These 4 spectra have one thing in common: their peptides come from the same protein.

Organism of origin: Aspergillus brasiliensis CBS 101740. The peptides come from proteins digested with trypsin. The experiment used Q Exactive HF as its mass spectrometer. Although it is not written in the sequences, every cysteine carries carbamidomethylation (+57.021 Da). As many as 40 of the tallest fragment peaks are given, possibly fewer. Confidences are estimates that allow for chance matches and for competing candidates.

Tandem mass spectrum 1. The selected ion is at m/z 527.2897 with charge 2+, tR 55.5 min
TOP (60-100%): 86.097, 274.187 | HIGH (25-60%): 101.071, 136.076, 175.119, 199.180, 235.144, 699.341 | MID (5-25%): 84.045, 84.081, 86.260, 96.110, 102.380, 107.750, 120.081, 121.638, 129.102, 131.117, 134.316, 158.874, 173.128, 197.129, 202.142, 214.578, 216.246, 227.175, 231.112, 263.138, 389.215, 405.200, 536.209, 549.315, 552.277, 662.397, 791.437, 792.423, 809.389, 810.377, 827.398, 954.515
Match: LLQFYDVR
Match confidence: 0.99
Peak identities: 84.045 (imm(Q-17)); 86.097 (imm(L/I)); 101.071 (imm(Q)); 120.081 (imm(F)); 136.076 (imm(Y)); 175.119 (y1); 199.180 (a2); 227.175 (b2); 274.187 (y2); 389.215 (y3); 405.200 (y6-18^2+); 552.277 (y4); 699.341 (y5); 809.389 (y6-18); 810.377 (y6-17); 827.398 (y6)

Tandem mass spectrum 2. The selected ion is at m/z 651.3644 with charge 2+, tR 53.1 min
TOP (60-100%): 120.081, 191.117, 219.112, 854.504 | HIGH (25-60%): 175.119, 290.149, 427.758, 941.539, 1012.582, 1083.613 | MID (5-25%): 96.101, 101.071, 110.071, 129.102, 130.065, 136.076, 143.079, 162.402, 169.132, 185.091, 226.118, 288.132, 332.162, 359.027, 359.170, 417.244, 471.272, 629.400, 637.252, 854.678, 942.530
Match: AFAASPQVLIER
Match confidence: 0.99
Peak identities: 101.071 (imm(Q)); 120.081 (imm(F)); 143.079 (int(AA)); 175.119 (y1); 185.091 (int(SP)); 191.117 (a2); 219.112 (b2); 226.118 (int(PQ)); 290.149 (b3); 417.244 (y3); 427.758 (y7^2+); 471.272 (y8^2+); 629.400 (y5); 854.504 (y7); 941.539 (y8); 1012.582 (y9); 1083.613 (y10)

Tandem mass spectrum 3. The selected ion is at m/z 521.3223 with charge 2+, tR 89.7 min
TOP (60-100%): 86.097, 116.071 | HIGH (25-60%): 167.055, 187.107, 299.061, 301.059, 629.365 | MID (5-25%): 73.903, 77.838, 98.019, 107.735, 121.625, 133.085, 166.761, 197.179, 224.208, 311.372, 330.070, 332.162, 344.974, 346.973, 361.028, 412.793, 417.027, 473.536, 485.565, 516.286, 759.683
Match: M[Oxidation]ALLALILAP
Match confidence: 0.99
Peak identities: 86.097 (imm(L/I)); 116.071 (y1); 187.107 (y2); 332.162 (b3); 516.286 (b5); 629.365 (b6)

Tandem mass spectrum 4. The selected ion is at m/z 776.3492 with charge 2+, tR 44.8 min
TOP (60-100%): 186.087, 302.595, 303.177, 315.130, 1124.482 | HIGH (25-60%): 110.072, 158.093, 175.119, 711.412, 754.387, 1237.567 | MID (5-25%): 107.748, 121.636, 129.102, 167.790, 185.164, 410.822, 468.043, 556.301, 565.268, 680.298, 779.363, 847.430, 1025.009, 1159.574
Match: NAEISEEVDFDQR
Match confidence: 0.99
Peak identities: 158.093 (a2); 175.119 (y1); 186.087 (b2); 303.177 (y2); 315.130 (b3); 565.268 (y4); 680.298 (y5); 779.363 (y6); 1124.482 (y9); 1237.567 (y10)

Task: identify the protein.
Pyrimidine-specific carbamoyl phosphate synthase-aspartate carbamoyl transferase (ASPBRDRAFT_28713, A0A1L9UPP6).